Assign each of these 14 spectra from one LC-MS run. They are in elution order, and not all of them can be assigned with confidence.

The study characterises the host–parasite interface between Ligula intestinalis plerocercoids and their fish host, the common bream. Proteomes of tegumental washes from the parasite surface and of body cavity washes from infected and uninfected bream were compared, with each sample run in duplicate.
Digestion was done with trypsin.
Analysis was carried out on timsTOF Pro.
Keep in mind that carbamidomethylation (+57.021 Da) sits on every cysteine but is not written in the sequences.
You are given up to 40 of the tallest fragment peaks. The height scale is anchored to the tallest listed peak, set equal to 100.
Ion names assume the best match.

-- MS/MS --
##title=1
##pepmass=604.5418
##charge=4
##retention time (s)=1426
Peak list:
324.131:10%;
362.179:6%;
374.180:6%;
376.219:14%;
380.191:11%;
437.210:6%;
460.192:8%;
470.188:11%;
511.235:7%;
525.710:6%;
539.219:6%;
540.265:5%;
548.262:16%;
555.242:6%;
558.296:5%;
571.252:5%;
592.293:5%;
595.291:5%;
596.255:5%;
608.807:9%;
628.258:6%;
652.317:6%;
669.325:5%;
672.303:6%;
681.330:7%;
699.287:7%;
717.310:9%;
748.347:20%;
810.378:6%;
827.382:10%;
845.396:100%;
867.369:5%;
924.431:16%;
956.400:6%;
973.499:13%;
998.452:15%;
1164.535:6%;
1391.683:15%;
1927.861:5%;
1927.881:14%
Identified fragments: y4+ = 376.219 | y6+ = 548.262 | y8+ = 748.347 | y9+ = 845.396 | y10+ = 973.499 | y12++ = 558.296 | y9-H2O+ = 827.382 | internal HGE = 324.131 | internal PAEGD = 470.188
Top hit: LM[Oxidation]E[Methyl]LHGEGGSTSAAAKPAEGDTGAK [15%]; LM[Oxidation]ELHGE[Methyl]GGSTSAAAKPAEGDTGAK [15%]; something unlisted [70%]
The peaks do not settle the modification site.

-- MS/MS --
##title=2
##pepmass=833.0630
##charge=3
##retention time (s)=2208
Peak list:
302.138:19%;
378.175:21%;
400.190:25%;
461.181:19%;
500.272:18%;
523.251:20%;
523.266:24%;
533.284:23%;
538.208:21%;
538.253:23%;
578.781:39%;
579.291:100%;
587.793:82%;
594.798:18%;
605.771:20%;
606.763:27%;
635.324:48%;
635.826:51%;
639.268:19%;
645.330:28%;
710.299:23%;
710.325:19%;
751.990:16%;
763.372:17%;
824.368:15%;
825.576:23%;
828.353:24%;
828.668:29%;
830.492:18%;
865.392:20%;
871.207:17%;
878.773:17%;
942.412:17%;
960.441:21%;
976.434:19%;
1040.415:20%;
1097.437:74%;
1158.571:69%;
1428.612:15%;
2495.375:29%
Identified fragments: y3+ = 378.175 | y4+ = 538.208 | y5+ = 639.268 | y6+ = 710.299 | y10+ = 1040.415 | y11+ = 1097.437 | y12++ = 605.771 | b5+ = 500.272 | b9+ = 960.441 | b11++ = 587.793 | b11-H2O++ = 578.781 | b12-H2O++ = 635.324 | b12-NH3++ = 635.826 | internal KN[Deamidated]GC = 461.181
Top hit: VVEATKN[Deamidated]GCITIIGGGDTATCCAK [75%]; something unlisted [25%]

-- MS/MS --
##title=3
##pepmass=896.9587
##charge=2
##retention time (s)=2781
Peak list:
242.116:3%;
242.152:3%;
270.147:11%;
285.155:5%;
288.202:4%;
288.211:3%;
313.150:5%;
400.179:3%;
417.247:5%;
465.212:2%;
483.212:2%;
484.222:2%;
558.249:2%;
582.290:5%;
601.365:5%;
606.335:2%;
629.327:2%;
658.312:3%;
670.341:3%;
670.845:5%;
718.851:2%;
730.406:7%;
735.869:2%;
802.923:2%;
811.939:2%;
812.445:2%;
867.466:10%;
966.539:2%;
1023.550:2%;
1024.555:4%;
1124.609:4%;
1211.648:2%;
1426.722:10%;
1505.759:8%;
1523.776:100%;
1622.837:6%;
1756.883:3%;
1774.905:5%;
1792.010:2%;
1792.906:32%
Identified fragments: y2+ = 288.202 | y3+ = 417.247 | y5+ = 601.365 | y6+ = 730.406 | y7+ = 867.466 | y8+ = 966.539 | y9+ = 1023.550 | y10+ = 1124.609 | y11+ = 1211.648 | y13++ = 670.341 | y14+ = 1426.722 | y15+ = 1523.776 | y16+ = 1622.837 | y16++ = 811.939 | b3+ = 270.147 | b7+ = 582.290 | y15-H2O+ = 1505.759 | y16-H2O++ = 802.923 | a3+ = 242.152 | precursor+ = 1792.906 | internal PSGA = 313.150 | internal PSGAS = 400.179 | y16++ iso1 = 812.445
Top hit: [Formyl]-AAVPSGASTGVHEALELR [90%]

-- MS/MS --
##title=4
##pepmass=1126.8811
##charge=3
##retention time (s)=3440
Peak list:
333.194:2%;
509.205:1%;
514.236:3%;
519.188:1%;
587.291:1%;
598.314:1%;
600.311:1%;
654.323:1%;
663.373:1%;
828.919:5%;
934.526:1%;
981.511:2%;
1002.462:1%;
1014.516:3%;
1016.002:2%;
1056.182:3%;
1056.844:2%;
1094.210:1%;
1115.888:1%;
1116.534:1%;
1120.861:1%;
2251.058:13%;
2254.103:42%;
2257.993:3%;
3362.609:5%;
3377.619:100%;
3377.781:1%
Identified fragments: y3+ = 333.194 | y5+ = 598.314 | y14++ = 828.919 | b4+ = 514.236 | b9+ = 981.511 | y8-H2O+ = 934.526 | precursor-H2O+++ = 1120.861
Top hit: VNYHTGPIVWGEPGTNGQ[Deamidated]HAFYQLIHQGTR [30%]; VNYHTGPIVWGEPGTN[Deamidated]GQHAFYQLIHQGTR [10%]; VNYHTGPIVWGEPGTNGQHAFYQ[Deamidated]LIHQGTR [5%]; something unlisted [55%]
The peaks do not settle the modification site.

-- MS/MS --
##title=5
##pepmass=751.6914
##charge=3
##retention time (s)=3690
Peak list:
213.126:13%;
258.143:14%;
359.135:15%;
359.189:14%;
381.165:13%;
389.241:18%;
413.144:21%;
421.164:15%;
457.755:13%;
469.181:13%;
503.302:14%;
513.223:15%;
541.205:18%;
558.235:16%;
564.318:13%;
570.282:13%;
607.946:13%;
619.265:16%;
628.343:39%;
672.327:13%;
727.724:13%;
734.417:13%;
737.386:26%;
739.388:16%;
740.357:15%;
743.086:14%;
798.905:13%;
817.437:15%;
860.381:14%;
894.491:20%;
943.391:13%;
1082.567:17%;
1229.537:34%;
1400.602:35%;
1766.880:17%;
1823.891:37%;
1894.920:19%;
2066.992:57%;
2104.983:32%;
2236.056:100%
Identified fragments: y3+ = 389.241 | y8+ = 894.491 | y10+ = 1082.567 | y16+ = 1766.880 | y17+ = 1823.891 | y18+ = 1894.920 | y20+ = 2066.992 | b3+ = 359.135 | b6+ = 558.235 | y2-H2O+ = 258.143 | b5-H2O+ = 469.181
Top hit: WGDAGATYVVESTGVFTTIEK with a sodium ion in place of a proton (+21.982 Da); the site is not settled [40%]; something unlisted [60%]

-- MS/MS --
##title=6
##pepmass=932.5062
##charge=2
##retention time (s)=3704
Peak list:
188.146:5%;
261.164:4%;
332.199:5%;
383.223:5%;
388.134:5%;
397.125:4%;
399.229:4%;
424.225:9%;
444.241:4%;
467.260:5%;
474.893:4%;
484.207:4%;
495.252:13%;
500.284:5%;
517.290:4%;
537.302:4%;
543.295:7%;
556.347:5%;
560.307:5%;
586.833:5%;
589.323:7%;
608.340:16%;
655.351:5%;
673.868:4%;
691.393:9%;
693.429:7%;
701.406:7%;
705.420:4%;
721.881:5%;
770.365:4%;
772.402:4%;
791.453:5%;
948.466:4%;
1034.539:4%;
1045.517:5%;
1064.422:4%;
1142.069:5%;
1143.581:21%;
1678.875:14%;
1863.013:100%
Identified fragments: y8+ = 948.466 | y9+ = 1045.517 | b2+ = 261.164 | b3+ = 424.225 | b4+ = 537.302 | b5+ = 608.340 | y4-H2O+ = 444.241 | y12-NH3++ = 655.351
Top hit: LFYLALPPSVYHDVTK via the M+1 peak [80%]; something unlisted [20%]

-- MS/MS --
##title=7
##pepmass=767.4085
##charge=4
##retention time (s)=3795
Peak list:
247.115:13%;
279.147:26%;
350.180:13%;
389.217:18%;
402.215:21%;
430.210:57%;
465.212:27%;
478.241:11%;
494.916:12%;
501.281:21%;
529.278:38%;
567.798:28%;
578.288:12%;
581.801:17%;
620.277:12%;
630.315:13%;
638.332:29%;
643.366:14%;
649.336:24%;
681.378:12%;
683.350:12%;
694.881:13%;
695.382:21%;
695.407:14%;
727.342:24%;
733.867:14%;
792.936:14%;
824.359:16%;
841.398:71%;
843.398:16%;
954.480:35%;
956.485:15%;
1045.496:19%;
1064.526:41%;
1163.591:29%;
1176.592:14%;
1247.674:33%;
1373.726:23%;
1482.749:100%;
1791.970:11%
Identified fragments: y4+ = 389.217 | y8+ = 727.342 | y9+ = 841.398 | y10+ = 954.480 | y15+ = 1482.749 | y15+++ = 494.916 | y18+ = 1791.970 | b2+ = 279.147 | b3+ = 350.180 | b4+ = 465.212 | b5+ = 578.288 | b6+ = 649.336 | b11++ = 581.801 | b12++ = 638.332 | b13++ = 694.881 | b15++ = 792.936 | y9-NH3+ = 824.359 | b10-H2O+ = 1045.496 | internal PAFN = 430.210 | internal PAFNV = 529.278 | b13++ iso1 = 695.382
Top hit: [Formyl]-HIADLAGNKDVILPVPAFNVINGGSHAGNK [25%]; something unlisted [75%]

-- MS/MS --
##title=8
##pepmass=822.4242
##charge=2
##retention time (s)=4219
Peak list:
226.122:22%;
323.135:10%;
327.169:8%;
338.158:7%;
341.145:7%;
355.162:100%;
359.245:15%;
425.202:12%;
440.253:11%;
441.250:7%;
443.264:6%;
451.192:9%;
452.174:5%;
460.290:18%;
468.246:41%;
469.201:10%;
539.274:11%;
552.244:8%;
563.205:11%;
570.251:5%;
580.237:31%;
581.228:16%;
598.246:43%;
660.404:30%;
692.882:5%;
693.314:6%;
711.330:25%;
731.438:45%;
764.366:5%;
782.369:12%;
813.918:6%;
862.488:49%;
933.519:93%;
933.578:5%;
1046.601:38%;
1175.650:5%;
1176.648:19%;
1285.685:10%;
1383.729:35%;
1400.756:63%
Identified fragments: y3+ = 359.245 | y4+ = 460.290 | y6+ = 660.404 | y7+ = 731.438 | y8+ = 862.488 | y9+ = 933.519 | y10+ = 1046.601 | y11+ = 1175.650 | y13+ = 1400.756 | b3+ = 341.145 | b4+ = 469.201 | b5+ = 598.246 | b6+ = 711.330 | b7+ = 782.369 | y4-NH3+ = 443.264 | y12-H2O+ = 1285.685 | y13-NH3+ = 1383.729 | b3-H2O+ = 323.135 | b4-H2O+ = 451.192 | b4-NH3+ = 452.174 | b5-H2O+ = 580.237 | b5-NH3+ = 581.228 | b6-H2O+ = 693.314 | b7-H2O+ = 764.366 | a5+ = 570.251 | precursor-NH3++ = 813.918 | internal TPQ = 327.169 | internal PQE = 355.162 | internal PQEI = 468.246
Top hit: [Formyl]-NTPQEIAMATVTALR [85%]; something unlisted [15%]

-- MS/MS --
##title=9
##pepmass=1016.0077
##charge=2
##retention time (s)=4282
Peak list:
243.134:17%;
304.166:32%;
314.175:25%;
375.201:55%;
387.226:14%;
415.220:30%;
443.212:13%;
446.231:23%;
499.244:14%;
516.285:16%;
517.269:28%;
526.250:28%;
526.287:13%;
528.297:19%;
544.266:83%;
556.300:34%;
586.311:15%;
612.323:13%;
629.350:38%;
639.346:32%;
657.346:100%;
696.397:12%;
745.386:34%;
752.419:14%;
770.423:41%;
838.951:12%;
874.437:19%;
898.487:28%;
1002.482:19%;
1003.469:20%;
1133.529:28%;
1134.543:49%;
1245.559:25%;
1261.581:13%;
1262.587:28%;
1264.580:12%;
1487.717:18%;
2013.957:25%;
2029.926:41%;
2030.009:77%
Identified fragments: no ion series assigned
Top hit: unassigned

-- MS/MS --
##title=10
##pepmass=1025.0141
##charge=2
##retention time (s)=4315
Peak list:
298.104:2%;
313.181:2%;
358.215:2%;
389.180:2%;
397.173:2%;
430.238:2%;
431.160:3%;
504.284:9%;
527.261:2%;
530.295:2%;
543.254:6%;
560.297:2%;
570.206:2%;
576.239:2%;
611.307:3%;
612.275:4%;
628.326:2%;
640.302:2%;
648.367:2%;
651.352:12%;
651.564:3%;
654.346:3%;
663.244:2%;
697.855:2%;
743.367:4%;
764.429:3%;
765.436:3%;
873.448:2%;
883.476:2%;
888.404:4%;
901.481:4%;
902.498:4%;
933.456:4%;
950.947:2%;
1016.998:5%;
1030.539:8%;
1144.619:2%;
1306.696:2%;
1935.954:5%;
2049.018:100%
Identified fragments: y4+ = 504.284 | y5+ = 651.352 | y6+ = 764.429 | y7+ = 901.481 | y8+ = 1030.539 | y10+ = 1306.696 | y16+ = 1935.954 | b5+ = 543.254 | b7+ = 743.367 | y3-NH3+ = 358.215 | y7-H2O+ = 883.476 | b8-H2O+ = 888.404
Top hit: LAQDN[Deamidated]LSYIEHIFEISR [65%]; LAQ[Deamidated]DNLSYIEHIFEISR [25%]
The peaks do not settle the modification site.

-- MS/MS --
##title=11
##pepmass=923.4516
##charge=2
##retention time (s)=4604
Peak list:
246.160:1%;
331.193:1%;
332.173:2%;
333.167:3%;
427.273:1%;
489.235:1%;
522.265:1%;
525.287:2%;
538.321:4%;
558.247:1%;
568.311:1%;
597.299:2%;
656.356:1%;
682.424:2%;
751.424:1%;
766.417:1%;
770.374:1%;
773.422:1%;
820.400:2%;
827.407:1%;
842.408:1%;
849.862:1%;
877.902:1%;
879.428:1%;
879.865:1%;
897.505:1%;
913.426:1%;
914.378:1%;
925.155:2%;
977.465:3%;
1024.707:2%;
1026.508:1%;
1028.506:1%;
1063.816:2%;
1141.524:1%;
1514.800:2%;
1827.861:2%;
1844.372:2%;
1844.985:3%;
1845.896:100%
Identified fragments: y2+ = 246.160 | y4+ = 522.265 | y7+ = 913.426 | y8+ = 1026.508 | y9+ = 1141.524 | b2+ = 332.173 | b6+ = 820.400 | b9++ = 597.299 | b4-NH3+ = 525.287 | b13-H2O++ = 827.407 | precursor+ = 1845.896
Top hit: [Formyl]-FRPIYDIPYMFEAR [25%]; [Formyl]-FRPLYDIPYMFEAR [10%]; something unlisted [65%]
These differ only by I and L, which have the same mass.

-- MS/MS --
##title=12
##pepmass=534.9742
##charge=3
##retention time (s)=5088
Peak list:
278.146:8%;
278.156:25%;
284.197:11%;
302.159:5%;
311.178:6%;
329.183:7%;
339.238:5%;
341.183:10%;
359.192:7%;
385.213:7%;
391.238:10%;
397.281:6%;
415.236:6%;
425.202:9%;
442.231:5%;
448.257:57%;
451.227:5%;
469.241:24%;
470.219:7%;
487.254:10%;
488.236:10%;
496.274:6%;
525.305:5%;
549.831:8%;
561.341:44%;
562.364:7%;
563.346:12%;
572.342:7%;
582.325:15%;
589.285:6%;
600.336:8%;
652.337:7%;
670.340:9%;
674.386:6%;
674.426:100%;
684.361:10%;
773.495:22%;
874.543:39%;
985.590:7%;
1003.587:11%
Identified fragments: no ion series assigned
Top hit: unidentified

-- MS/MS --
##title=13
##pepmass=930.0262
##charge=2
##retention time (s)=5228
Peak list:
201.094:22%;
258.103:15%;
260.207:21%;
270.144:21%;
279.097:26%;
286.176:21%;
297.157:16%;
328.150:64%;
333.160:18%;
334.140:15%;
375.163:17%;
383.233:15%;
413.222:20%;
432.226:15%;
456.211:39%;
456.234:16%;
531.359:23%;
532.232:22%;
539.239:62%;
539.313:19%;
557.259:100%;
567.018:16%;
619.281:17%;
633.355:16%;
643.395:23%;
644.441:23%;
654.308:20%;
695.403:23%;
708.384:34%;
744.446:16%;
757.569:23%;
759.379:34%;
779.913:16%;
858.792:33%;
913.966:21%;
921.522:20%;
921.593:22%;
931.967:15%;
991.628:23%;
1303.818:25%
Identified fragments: y5+ = 531.359 | y6+ = 644.441 | y9+ = 991.628 | b3+ = 328.150 | b4+ = 456.211 | b5+ = 557.259 | b6+ = 654.308 | y12-NH3++ = 643.395 | b5-H2O+ = 539.239 | precursor-NH3++ = 921.522 | internal LTA = 286.176 | internal PLTA = 383.233
Top hit: [Formyl]-VAEQTPLTALYIASLIK [40%]; something unlisted [60%]

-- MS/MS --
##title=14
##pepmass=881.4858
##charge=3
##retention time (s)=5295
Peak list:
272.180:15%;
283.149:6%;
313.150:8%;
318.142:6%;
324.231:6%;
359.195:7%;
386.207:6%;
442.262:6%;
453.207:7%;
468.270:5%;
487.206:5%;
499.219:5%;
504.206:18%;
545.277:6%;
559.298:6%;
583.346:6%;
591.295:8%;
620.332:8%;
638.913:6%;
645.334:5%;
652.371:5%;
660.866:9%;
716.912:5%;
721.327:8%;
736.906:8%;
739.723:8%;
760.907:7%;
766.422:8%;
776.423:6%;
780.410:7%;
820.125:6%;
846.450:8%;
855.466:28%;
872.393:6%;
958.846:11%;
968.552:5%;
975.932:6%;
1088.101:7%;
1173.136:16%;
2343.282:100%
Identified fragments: y8+ = 855.466 | y9+ = 968.552 | y13++ = 716.912 | y15++ = 846.450 | y20++ = 1088.101 | y22+ = 2343.282 | b4+ = 468.270 | a2+ = 272.180
Top hit: WLPAGEALLQMITIHLPS[Formyl]PVTAQK [25%]; WLPAGEALLQMITIHLPSPVT[Formyl]AQK [10%]; something unlisted [65%]
The peaks do not settle the modification site.